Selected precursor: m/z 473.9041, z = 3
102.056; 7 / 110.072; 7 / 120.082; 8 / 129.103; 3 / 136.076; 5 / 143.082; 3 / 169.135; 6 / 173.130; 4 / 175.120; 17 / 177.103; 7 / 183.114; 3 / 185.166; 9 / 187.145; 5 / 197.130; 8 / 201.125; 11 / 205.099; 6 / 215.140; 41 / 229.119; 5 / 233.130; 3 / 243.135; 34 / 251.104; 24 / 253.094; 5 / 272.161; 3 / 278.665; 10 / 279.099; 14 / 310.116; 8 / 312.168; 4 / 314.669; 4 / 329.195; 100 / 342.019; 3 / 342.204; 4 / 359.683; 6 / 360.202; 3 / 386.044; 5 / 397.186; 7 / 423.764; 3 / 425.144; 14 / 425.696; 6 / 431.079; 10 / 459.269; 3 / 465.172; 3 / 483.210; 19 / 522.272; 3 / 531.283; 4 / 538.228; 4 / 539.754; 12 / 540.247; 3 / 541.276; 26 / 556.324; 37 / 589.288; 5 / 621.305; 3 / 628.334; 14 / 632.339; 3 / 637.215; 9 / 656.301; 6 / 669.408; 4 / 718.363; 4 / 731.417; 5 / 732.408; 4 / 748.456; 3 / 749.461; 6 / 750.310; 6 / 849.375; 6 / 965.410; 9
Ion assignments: 175.120 y1, 329.195 y3, 541.276 y5, 656.301 y6, 397.186 y7^2, 425.696 y8^2, 965.410 y9, 483.210 y9^2, 539.754 y10^2, 589.288 y11^2, 243.135 b2, 342.204 b3, 312.168 y3-NH3, 215.140 a2, 201.125 int EV-CO, 229.119 int EV, 253.094 int HD, 310.116 int DGH, 425.144 int DGHD, 102.056 immonium E, 110.072 immonium H
Leading candidate: LEVLDGHDPDPGR
Confidence: 99%
Explained intensity: 55% | Cleavages seen: 9 of 12 | Order not shown by the fragments: L1-E2, P9-D10, P11-G12
Probable co-eluting peptide: DYLPVGQR, charge 2, m/z 474.26; its peaks: 279.099 b2, 360.202 y3, 459.269 y4, 556.324 y5, 669.408 y6

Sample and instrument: The sample analysed here came from Homo sapiens. Sample details: method: Q Exactive, LC-MS/MS. Ion dissociation was performed by HCD.